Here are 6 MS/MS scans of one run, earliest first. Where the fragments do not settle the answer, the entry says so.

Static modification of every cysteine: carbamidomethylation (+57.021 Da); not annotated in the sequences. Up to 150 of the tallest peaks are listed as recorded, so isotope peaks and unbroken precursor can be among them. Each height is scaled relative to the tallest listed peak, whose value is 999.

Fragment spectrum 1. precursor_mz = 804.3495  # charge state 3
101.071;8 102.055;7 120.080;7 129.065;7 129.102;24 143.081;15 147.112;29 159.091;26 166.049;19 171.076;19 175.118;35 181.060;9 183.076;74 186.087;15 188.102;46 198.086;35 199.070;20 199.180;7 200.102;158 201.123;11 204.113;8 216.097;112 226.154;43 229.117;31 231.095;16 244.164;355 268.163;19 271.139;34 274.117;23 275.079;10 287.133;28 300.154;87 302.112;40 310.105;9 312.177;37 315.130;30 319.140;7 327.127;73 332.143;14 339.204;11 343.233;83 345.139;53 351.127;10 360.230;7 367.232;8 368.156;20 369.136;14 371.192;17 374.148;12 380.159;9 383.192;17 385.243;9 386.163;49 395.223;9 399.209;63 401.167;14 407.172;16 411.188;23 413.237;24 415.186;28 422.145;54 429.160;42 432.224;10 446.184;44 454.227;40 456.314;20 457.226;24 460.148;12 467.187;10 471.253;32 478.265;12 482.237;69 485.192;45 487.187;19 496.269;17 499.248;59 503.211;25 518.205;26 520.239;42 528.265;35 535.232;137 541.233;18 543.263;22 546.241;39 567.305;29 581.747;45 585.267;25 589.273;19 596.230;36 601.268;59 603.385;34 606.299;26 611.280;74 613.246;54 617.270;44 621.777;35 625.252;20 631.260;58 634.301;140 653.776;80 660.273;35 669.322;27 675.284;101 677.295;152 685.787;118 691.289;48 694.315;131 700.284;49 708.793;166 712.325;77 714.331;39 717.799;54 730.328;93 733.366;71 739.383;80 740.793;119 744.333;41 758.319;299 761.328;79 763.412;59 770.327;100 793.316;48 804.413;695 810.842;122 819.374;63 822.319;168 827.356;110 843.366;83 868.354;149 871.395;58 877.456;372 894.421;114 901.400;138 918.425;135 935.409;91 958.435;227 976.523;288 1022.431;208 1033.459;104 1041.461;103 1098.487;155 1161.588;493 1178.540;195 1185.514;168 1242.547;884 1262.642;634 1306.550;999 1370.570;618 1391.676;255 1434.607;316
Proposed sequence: AQADLIDWQGSGM(ox)SIMEM(diox)SHR
How sure: 70%
Competing matches: other (30%)
Observed mass: 2410.027 Da
Peak identities: imm. Q at 101.071, imm. E at 102.055, imm. W at 159.091, y1 at 175.118, b2-NH3 at 183.076, b2 at 200.102, b3 at 271.139, y2 at 312.177, b4-H2O at 368.156, b4-NH3 at 369.136, b4 at 386.163, y3 at 399.209, a5 at 471.253, b5 at 499.248, y8-NH3^2 at 503.211, y12-CH4SO^2 at 653.776, y12^2 at 685.787, y5 at 691.289, y13-H2O^2 at 740.793, y6 at 822.319, y7 at 935.409, y8 at 1022.431, b12 at 1242.547, y12-CH4SO at 1306.550, y13-CH4SO at 1434.607

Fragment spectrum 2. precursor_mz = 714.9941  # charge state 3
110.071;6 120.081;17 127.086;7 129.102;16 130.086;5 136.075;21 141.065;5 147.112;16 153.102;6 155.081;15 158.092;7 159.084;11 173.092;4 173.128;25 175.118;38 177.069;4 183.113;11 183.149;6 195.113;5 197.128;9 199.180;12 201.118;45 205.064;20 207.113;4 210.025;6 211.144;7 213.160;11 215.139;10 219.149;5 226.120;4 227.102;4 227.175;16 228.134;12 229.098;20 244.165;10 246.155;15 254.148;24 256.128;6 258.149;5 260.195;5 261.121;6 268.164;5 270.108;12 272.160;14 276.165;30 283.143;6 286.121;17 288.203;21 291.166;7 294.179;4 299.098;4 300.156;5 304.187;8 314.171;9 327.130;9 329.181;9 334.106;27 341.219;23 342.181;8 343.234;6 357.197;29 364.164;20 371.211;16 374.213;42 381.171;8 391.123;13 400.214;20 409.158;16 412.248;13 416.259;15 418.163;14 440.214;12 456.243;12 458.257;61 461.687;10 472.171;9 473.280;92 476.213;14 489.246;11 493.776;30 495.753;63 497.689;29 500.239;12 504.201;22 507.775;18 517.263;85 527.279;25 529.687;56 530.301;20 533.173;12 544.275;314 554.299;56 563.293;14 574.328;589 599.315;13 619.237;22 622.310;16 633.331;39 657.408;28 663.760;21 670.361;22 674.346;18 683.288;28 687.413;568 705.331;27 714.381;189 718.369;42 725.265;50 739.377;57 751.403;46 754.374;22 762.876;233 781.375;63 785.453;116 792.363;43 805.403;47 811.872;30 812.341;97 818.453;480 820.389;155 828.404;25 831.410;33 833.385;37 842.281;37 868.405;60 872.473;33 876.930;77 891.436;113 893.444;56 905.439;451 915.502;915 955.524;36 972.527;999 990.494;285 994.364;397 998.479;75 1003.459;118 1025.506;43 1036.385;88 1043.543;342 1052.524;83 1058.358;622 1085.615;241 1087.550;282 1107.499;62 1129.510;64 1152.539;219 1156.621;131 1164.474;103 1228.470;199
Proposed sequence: M(ox)GEGLDSNTDIGPMITVQAR with a sodium ion in place of a proton (+21.982 Da); the site is not settled
How sure: 90%
Competing matches: none
Observed mass: 2141.960 Da
Peak identities: GP-CO internal at 127.086, b2-CH4SO at 141.065, GP internal at 155.081, y1-NH3 at 158.092, y1 at 175.118, a2 at 177.069, IT-H2O internal at 197.128, b2 at 205.064, IT internal at 215.139, VQ internal at 228.134, PM internal at 229.098, y2 at 246.155, IGP internal at 268.164, b3-CH4SO at 270.108, GPM internal at 286.121, EGL internal at 300.156, b4-CH4SO at 327.130, TVQ internal at 329.181, b3 at 334.106, PMI internal at 342.181, y3 at 374.213, b4 at 391.123, b5-CH4SO at 440.214, y8^2 at 458.257, y4 at 473.280, y5 at 574.328, b6 at 619.237, PMITVQ internal at 670.361, y6 at 687.413, y14^2 at 762.876, y15-NH3^2 at 811.872, y7 at 818.453, y15^2 at 820.389, y16^2 at 876.930, y17^2 at 905.439, y8 at 915.502, y9 at 972.527, b10-CH4SO at 994.364, y19^2 at 998.479, b10 at 1058.358, y10 at 1085.615, b12-CH4SO at 1164.474, b12 at 1228.470

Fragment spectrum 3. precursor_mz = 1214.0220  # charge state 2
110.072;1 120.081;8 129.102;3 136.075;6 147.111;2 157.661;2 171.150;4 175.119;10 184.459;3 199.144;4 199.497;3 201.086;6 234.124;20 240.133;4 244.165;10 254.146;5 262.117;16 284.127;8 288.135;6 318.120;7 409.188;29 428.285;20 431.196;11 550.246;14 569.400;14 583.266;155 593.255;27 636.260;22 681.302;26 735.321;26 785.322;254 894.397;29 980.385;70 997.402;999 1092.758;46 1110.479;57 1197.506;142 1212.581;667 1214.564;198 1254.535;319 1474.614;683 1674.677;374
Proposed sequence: NFFGSGAAAEGYGSIPDSDTFCR isolated at M+1
How sure: 99%
Competing matches: none
PTMs: only the fixed ones
Observed mass: 2426.029 Da (M+1 peak)
Order not fixed by the main ion series: N1-F2, G4-A7, A9-E10, G11-Y12, P16-D17, S18-D19, T20-C22
Peak identities: imm. F at 120.081, imm. Y at 136.075, y1 at 175.119, AE internal at 201.086, a2 at 234.124, b2 at 262.117, y2-NH3 at 318.120, b3 at 409.188, y4 at 583.266, b7 at 681.302, b8-NH3 at 735.321, y6 at 785.322, y8-NH3 at 980.385, y8 at 997.402, y9 at 1110.479, y10 at 1197.506, y11 at 1254.535, y13 at 1474.614, y15 at 1674.677

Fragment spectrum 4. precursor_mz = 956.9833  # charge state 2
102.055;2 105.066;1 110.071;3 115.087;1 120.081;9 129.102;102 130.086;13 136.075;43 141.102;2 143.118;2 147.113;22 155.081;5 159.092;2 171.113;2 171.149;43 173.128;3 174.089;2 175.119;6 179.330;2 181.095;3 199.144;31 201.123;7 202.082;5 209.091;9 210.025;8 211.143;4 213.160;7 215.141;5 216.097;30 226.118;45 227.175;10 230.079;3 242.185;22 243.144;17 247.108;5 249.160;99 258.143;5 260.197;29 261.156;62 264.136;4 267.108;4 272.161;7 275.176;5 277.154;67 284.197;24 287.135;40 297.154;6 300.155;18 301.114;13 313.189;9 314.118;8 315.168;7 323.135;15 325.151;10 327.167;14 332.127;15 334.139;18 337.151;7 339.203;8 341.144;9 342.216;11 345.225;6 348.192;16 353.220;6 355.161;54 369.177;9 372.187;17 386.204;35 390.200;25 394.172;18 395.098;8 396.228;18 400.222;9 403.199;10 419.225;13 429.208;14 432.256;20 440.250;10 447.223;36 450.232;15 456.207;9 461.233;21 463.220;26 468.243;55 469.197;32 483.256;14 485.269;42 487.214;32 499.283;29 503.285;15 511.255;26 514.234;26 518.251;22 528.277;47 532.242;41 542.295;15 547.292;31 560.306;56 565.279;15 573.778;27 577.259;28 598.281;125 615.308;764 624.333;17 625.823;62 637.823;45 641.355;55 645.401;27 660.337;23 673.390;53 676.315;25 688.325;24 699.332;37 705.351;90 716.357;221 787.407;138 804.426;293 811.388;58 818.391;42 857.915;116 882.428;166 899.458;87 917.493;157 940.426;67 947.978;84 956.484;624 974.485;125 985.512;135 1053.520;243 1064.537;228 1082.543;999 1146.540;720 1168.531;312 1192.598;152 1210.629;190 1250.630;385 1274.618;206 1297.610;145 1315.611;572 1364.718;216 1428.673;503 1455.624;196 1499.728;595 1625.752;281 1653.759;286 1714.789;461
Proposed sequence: VVSQALFDLEATNNELK and a sodium ion in place of a proton (+21.982 Da), position not fixed by the fragments
How sure: 90%
Competing matches: none
Observed mass: 1911.952 Da
Peak identities: imm. E at 102.055, imm. F at 120.081, y1-H2O at 129.102, y1-NH3 at 130.086, y1 at 147.113, a2 at 171.149, b2 at 199.144, y2-H2O at 242.185, y2 at 260.197, SQA internal at 287.135, VSQA internal at 386.204, b4-H2O at 396.228, ALFD internal at 447.223, b5-NH3 at 468.243, b5 at 485.269, y9-H2O^2 at 518.251, y7 at 811.388, y15^2 at 857.915, y8 at 940.426, p-H2O^2 at 947.978, y9 at 1053.520, y10 at 1168.531, y11-H2O at 1297.610, y11 at 1315.611, y12 at 1428.673, y13 at 1499.728, b15 at 1653.759, y15 at 1714.789

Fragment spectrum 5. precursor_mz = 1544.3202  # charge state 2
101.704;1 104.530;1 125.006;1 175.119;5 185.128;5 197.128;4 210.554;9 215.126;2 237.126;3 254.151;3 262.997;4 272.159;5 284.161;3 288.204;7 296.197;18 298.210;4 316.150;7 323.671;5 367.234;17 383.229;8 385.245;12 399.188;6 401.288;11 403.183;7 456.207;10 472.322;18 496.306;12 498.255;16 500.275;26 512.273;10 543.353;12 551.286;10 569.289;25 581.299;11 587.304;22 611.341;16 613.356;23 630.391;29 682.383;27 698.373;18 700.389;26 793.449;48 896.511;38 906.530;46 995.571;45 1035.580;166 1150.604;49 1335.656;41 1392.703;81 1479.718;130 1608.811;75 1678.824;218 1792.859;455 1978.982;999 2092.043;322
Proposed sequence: IALSLDSPVVISVNAQSGNADELYSAALLR isolated at M+1
How sure: 99%
Competing matches: none
PTMs: none
Observed mass: 3086.626 Da (M+1 peak)
Order not fixed by the main ion series: I1-A2, L5-D6, P8-V9, S12-V13, A15-Q16, G18-A20
Peak identities: y1 at 175.119, b2 at 185.128, PV internal at 197.128, ALS internal at 272.159, SPV internal at 284.161, y2 at 288.204, PVV internal at 296.197, b3 at 298.210, SLD internal at 316.150, b4-H2O at 367.234, SPVV internal at 383.229, b4 at 385.245, DSPV internal at 399.188, y3 at 401.288, SLDS internal at 403.183, y4 at 472.322, PVVIS internal at 496.306, y5 at 543.353, b6 at 613.356, y6 at 630.391, b7-H2O at 682.383, b7 at 700.389, y7 at 793.449, b9 at 896.511, y8 at 906.530, b10 at 995.571, y9 at 1035.580, y10 at 1150.604, y13 at 1392.703, y14 at 1479.718, y16 at 1678.824, y17 at 1792.859, y19 at 1978.982, y20 at 2092.043

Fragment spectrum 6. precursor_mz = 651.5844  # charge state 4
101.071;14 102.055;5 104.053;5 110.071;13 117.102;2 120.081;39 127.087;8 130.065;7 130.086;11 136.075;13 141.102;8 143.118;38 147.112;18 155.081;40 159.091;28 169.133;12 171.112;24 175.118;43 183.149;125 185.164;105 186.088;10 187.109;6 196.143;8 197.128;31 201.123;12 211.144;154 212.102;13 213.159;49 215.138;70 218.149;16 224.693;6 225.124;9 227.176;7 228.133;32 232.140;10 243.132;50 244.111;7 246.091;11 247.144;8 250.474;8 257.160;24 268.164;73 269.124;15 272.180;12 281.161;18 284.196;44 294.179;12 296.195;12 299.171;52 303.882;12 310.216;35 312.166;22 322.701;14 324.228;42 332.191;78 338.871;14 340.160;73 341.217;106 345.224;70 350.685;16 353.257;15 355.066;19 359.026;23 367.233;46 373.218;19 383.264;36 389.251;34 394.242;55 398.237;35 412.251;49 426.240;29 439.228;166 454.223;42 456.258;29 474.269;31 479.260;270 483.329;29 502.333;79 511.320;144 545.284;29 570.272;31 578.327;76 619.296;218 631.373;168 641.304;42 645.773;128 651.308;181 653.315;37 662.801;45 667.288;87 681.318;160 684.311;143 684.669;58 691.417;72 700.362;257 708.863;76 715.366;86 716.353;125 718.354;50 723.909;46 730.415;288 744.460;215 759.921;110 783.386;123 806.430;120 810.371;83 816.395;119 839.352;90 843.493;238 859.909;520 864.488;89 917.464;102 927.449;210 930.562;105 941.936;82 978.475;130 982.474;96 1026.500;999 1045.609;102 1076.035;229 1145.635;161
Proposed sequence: LEPIVPVHSSDSGAFDSVLELLTR + a sodium ion in place of a proton (+21.982 Da) (site open)
How sure: 90%
Competing matches: none
Observed mass: 2602.308 Da
Peak identities: imm. E at 102.055, imm. H at 110.071, imm. F at 120.081, y1 at 175.118, a2 at 215.138, b2-H2O at 225.124, b2 at 243.132, VPV internal at 296.195, y3 at 389.251, y4 at 502.333, y17^3 at 619.296, y5 at 631.373, y19^3 at 684.669, y6 at 744.460, y15^2 at 816.395, y16^2 at 859.909, y8 at 930.562, y19^2 at 1026.500, y20^2 at 1076.035

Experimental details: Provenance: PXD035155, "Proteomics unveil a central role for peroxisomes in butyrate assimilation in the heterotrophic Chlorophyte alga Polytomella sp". In terms of species, the sample is from Polytomella sp. SAG 198.80. The study asks which metabolic pathways let the non-photosynthetic green alga Polytomella sp. assimilate butyrate, a volatile fatty acid found in dark fermentation effluents. Cells were grown on acetate or butyrate at 1 gC/L, sampled in exponential phase and compared by label-free quantitative proteomics, with three biological replicates per carbon source. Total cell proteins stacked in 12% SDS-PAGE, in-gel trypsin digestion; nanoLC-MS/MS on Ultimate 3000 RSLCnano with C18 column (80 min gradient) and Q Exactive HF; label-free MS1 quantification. Sample details: strain: SAG 198.80; material: cells; medium: HBP medium with butyrate (1 gC/L); time: exponential growth phase. The protease here was trypsin. What were the spectra measured on? Q Exactive HF.